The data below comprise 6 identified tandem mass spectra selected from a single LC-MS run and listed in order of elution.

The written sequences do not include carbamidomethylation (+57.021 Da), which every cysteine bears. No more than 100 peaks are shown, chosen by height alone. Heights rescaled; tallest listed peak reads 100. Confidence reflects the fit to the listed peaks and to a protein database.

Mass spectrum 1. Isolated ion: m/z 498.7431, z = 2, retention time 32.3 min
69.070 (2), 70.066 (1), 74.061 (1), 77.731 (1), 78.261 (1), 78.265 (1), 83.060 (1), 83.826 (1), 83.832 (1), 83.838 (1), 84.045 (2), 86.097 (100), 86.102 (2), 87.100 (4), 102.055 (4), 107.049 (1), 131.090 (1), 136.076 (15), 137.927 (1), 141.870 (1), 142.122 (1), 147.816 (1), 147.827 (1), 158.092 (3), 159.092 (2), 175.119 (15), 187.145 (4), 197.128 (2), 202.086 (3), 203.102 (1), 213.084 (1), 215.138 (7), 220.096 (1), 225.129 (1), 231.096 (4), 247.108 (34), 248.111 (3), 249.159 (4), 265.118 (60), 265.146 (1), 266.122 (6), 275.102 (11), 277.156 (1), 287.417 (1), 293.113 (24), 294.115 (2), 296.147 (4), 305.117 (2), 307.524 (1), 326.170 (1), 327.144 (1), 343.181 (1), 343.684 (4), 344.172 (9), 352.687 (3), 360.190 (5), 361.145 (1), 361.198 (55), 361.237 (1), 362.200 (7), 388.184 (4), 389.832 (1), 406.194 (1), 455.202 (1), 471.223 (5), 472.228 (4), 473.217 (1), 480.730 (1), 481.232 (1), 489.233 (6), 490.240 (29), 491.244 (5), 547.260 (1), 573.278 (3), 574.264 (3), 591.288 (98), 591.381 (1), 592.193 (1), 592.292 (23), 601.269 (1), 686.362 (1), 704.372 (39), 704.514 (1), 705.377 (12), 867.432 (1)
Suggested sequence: EYITEWR 0.99
Error: +0.4 ppm
Matched intensity: 87%
Order not fixed by the main ion series: none
Ion assignments:
- 74.06: Imm-T
- 84.05: Imm-E-H2O
- 86.10: Imm-L/I
- 87.10: Imm-L/I M+1
- 102.06: a1
- 136.08: Imm-Y
- 158.09: y1-NH3
- 159.09: Imm-W
- 175.12: y1
- 187.15: IT-CO internal
- 197.13: IT-H2O internal
- 203.10: TE-CO internal
- 215.14: IT internal
- 231.10: TE internal
- 249.16: YI-CO internal
- 265.12: a2
- 266.12: a2 M+1
- 275.10: b2-H2O
- 277.16: YI internal
- 293.11: b2
- 294.12: b2 M+1
- 296.15: y4(2+)
- 343.68: y5-H2O(2+)
- 344.17: y2-NH3
- 352.69: y5(2+)
- 361.20: y2
- 362.20: y2 M+1
- 388.18: b3-H2O
- 406.19: b3
- 472.23: y3-H2O
- 473.22: y3-NH3
- 489.23: b4-H2O
- 490.24: y3
- 491.24: y3 M+1
- 573.28: y4-H2O
- 574.26: y4-NH3
- 591.29: y4
- 592.29: y4 M+1
- 686.36: y5-H2O
- 704.37: y5
- 705.38: y5 M+1
- 867.43: y6

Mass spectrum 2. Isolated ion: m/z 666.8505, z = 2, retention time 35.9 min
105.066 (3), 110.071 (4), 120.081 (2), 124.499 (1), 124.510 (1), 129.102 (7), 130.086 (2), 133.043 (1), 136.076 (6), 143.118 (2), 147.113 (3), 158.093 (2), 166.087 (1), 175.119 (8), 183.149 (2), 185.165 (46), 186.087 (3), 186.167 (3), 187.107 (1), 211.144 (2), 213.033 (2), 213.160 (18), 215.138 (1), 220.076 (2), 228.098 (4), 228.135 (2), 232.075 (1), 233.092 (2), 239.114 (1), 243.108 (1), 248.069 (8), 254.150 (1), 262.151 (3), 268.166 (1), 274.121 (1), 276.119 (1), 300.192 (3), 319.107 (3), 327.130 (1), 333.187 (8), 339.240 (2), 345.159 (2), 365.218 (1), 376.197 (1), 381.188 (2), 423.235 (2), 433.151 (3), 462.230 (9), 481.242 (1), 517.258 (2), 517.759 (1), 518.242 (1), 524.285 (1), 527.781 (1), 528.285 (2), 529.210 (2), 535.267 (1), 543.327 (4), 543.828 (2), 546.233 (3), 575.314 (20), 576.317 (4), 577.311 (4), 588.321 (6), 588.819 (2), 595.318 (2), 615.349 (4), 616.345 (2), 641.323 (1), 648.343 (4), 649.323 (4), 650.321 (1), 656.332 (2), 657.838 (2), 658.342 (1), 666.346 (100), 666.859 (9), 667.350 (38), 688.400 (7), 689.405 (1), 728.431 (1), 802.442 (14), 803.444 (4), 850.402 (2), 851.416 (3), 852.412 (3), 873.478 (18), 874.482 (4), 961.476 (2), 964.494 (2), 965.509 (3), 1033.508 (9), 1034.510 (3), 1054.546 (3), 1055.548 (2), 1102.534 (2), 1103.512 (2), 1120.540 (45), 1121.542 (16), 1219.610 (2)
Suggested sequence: LVSCANILEASR 0.99
Error: -0.2 ppm
Matched intensity: 50%
Order not fixed by the main ion series: none
Ion assignments:
- 133.04: Imm-C(cam)
- 158.09: y1-NH3
- 175.12: y1
- 185.17: a2
- 186.09: AN internal
- 186.17: a2 M+1
- 187.11: VS internal
- 213.16: b2
- 220.08: SC-CO internal
- 228.14: NI internal
- 232.08: CA internal
- 248.07: SC internal
- 262.15: y2
- 300.19: b3
- 319.11: SCA internal
- 333.19: y3
- 433.15: SCAN internal
- 462.23: y4
- 517.26: y9(2+)
- 517.76: y9(2+) M+1
- 575.31: y5
- 576.32: y5 M+1
- 688.40: y6
- 689.41: y6 M+1
- 802.44: y7
- 803.44: y7 M+1
- 873.48: y8
- 874.48: y8 M+1
- 1033.51: y9
- 1034.51: y9 M+1
- 1102.53: y10-H2O
- 1103.51: y10-NH3
- 1120.54: y10
- 1121.54: y10 M+1
- 1219.61: y11

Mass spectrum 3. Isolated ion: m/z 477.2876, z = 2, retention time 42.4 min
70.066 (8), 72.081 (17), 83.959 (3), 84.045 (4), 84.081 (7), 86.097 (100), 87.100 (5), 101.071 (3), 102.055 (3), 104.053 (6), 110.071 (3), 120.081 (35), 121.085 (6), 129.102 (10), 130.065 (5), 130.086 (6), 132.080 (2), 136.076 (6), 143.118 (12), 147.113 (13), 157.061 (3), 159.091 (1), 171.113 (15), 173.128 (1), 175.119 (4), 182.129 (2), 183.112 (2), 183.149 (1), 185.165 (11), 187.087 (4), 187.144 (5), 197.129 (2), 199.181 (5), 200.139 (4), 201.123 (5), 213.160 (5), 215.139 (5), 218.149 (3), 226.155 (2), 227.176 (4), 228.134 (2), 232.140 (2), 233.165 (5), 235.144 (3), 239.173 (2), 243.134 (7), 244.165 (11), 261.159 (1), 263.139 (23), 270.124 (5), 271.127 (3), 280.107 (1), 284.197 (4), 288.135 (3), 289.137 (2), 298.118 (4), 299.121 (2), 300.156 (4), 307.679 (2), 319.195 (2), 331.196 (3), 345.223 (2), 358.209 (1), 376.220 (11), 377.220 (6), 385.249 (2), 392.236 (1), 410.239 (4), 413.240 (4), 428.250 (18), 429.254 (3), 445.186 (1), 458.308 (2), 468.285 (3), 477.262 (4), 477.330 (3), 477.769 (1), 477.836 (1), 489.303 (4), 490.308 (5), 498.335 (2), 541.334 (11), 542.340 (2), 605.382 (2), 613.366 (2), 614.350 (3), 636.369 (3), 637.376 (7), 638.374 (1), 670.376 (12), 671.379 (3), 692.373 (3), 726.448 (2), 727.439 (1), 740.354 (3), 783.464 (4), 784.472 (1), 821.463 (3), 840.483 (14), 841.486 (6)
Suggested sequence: LGLELPSPK 0.99
Error: +1.4 ppm
Matched intensity: 52%
Order not fixed by the main ion series: none
Ion assignments:
- 70.07: Imm-P
- 84.05: Imm-E-H2O
- 84.08: Imm-K-NH3
- 86.10: Imm-L/I
- 87.10: Imm-L/I M+1
- 102.06: Imm-E
- 129.10: y1-H2O
- 130.09: y1-NH3
- 143.12: a2
- 147.11: y1
- 171.11: b2
- 215.14: LE-CO internal
- 226.16: y2-H2O
- 243.13: LE internal
- 244.17: y2
- 284.20: b3
- 300.16: GLE internal
- 331.20: y3
- 392.24: y7(2+)
- 410.24: y4-H2O
- 413.24: b4
- 428.25: y4
- 429.25: y4 M+1
- 468.29: precursor-H2O(2+)
- 541.33: y5
- 542.34: y5 M+1
- 670.38: y6
- 671.38: y6 M+1
- 783.46: y7
- 784.47: y7 M+1
- 840.48: y8
- 841.49: y8 M+1

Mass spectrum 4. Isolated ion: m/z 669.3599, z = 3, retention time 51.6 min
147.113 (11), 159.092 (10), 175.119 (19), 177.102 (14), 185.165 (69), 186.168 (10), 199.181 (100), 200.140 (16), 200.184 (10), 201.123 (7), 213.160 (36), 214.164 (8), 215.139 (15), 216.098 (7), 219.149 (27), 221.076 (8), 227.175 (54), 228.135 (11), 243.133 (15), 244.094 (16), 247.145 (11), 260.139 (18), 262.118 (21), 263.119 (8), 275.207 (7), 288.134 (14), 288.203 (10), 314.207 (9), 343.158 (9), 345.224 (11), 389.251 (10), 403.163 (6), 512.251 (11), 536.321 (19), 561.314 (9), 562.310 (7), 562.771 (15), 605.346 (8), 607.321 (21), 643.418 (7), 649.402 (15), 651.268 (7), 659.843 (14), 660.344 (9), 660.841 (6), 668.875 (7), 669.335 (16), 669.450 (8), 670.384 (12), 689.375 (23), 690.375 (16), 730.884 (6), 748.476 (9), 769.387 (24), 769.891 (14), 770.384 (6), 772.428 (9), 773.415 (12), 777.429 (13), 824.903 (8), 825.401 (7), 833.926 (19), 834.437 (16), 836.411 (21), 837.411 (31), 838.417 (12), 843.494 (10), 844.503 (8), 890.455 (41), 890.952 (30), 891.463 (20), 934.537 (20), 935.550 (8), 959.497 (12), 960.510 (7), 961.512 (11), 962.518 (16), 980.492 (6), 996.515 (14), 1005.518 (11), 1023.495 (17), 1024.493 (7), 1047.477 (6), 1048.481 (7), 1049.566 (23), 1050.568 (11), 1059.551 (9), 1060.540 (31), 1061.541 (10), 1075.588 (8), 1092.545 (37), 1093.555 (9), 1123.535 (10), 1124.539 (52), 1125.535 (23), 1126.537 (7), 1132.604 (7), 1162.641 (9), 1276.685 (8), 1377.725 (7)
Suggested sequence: IILECTNLDGEVIFNKK 0.99
Error: +1.2 ppm
Matched intensity: 31%
Order not fixed by the main ion series: L3-E4, G10-E11
Ion assignments:
- 147.11: y1
- 199.18: a2
- 200.18: a2 M+1
- 227.18: b2
- 275.21: y2
- 343.16: NLD internal
- 389.25: y3
- 403.16: LEC internal
- 536.32: y4
- 649.40: y5
- 689.38: y12(2+)
- 748.48: y6
- 769.39: y13(2+)
- 769.89: y13(2+) M+1
- 824.90: y14-H2O(2+)
- 825.40: y14-H2O(2+) M+1
- 890.46: y15(2+)
- 890.95: y15(2+) M+1
- 934.54: y8
- 1049.57: y9
- 1050.57: y9 M+1
- 1162.64: y10
- 1276.69: y11
- 1377.73: y12
Likely interfering peptide: IVTWM[Oxidation]QSWIR [z=2] - y1 175.12, b2 213.16, y2 288.20, b3 314.21, y4 561.31, y6 836.41, y8 1123.54

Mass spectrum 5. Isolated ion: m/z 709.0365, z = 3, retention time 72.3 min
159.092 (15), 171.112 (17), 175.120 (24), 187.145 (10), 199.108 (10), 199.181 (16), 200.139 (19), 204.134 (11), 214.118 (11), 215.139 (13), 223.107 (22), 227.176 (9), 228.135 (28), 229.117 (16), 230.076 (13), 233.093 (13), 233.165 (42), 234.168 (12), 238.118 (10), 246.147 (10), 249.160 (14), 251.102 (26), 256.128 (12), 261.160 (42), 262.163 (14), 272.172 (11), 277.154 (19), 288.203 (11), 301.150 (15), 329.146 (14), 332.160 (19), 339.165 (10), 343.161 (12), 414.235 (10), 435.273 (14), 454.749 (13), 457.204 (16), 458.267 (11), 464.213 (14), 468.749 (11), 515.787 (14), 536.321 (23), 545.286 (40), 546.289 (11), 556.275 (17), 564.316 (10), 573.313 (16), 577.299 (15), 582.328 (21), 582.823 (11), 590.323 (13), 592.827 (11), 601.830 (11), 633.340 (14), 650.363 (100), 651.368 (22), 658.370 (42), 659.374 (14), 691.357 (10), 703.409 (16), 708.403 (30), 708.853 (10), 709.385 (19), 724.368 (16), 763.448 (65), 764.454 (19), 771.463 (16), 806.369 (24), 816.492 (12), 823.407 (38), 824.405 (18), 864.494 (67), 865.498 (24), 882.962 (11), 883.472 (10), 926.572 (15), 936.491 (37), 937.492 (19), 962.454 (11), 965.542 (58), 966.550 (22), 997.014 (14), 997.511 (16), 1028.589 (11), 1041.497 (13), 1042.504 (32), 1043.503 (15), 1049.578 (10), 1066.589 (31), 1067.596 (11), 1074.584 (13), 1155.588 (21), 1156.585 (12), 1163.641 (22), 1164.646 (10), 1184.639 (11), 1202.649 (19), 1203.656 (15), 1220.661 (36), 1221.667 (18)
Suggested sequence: YSVNLNDVGPTTTLNTFLR 0.99
Error: +1.2 ppm
Matched intensity: 59%
Order not fixed by the main ion series: Y1-S2, V3-N4, N6-D7
Ion assignments:
- 171.11: PT-CO internal
- 175.12: y1
- 187.15: TL-CO internal
- 199.11: PT internal
- 200.14: NL-CO internal
- 214.12: VN internal
- 215.14: TL internal
- 223.11: a2
- 228.14: NL internal
- 230.08: ND internal
- 233.09: b2-H2O
- 233.17: FL-CO internal
- 234.17: FL-CO internal M+1
- 238.12: GPT-H2O internal
- 251.10: b2
- 256.13: GPT internal
- 261.16: FL internal
- 262.16: FL internal M+1
- 288.20: y2
- 301.15: SVN internal
- 329.15: NDV internal
- 332.16: b3-H2O
- 343.16: LND internal
- 414.24: SVNL internal
- 435.27: y3
- 457.20: NLND internal
- 464.21: b4
- 536.32: y4
- 573.31: y10-H2O(2+)
- 577.30: b5
- 582.33: y10(2+)
- 601.83: y11-H2O(2+)
- 633.34: y5-NH3
- 650.36: y5
- 651.37: y5 M+1
- 763.45: y6
- 764.45: y6 M+1
- 806.37: b7
- 864.49: y7
- 865.50: y7 M+1
- 962.45: b9
- 965.54: y8
- 966.55: y8 M+1
- 1041.50: b10-H2O
- 1066.59: y9
- 1067.60: y9 M+1
- 1163.64: y10
- 1164.65: y10 M+1
- 1202.65: y11-H2O
- 1203.66: y11-H2O M+1
- 1220.66: y11
- 1221.67: y11 M+1

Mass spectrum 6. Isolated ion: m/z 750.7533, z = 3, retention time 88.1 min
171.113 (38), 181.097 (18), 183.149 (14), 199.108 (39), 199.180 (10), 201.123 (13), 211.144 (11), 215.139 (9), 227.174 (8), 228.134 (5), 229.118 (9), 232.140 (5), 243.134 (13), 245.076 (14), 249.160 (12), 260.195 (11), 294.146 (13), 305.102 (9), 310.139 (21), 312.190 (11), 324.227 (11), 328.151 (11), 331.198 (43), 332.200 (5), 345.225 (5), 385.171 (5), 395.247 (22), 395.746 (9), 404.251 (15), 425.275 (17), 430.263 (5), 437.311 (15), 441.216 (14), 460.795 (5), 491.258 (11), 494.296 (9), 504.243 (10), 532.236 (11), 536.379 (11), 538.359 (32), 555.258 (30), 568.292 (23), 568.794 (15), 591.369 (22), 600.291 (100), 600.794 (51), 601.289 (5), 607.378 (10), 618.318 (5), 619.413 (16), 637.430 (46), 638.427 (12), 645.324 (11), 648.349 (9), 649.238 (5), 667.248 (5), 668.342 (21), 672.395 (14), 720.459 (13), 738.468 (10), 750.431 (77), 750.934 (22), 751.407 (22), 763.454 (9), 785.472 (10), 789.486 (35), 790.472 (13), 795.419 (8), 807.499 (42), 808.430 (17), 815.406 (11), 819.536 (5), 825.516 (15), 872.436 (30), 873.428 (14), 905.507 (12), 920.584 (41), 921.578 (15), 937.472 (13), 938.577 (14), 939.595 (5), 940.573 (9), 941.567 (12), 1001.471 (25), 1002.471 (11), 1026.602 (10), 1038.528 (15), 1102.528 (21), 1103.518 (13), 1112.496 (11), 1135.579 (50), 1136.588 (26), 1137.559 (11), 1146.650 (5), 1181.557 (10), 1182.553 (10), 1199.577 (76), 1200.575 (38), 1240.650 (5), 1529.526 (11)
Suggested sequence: TPILLVTSLIPTEGFINFM[Oxidation]K 0.99
Error: -0.0 ppm
Matched intensity: 66%
Order not fixed by the main ion series: T1-P2, M19-K20
Ion assignments:
- 171.11: a2
- 181.10: b2-H2O
- 183.15: PI-CO internal
- 199.11: b2
- 199.18: IL-CO internal
- 201.12: VT internal
- 211.14: PI internal
- 227.17: IL internal
- 228.13: IN internal
- 294.15: y2
- 310.14: PTE-H2O internal
- 312.19: b3
- 324.23: PIL internal
- 328.15: PTE internal
- 385.17: PTEG internal
- 425.28: b4
- 437.31: PILL internal
- 441.22: y3
- 491.26: y4-CH4SO
- 532.24: PTEGF internal
- 536.38: PILLV internal
- 538.36: b5
- 555.26: y4
- 568.29: y10-CH4SO(2+)
- 568.79: y10-CH4SO(2+) M+1
- 600.29: y10(2+)
- 600.79: y10(2+) M+1
- 619.41: b6-H2O
- 637.43: b6
- 638.43: b6 M+1
- 645.32: PTEGFI internal
- 668.34: y5
- 720.46: b7-H2O
- 738.47: b7
- 751.41: y6-CH4SO
- 807.50: b8-H2O
- 808.43: y7-CH4SO
- 815.41: y6
- 825.52: b8
- 872.44: y7
- 920.58: b9-H2O
- 937.47: y8-CH4SO
- 938.58: b9
- 1001.47: y8
- 1002.47: y8 M+1
- 1038.53: y9-CH4SO
- 1102.53: y9
- 1135.58: y10-CH4SO
- 1136.59: y10-CH4SO M+1
- 1181.56: y10-H2O
- 1182.55: y10-H2O M+1
- 1199.58: y10
- 1200.58: y10 M+1

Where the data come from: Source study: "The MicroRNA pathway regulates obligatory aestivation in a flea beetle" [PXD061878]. The specimen is from Psylliodes chrysocephalus. Conditions of this sample: material: whole body, adult females (pool of 4). Digested with trypsin. The mass spectrometer used was Q Exactive, with HCD as the fragmentation method.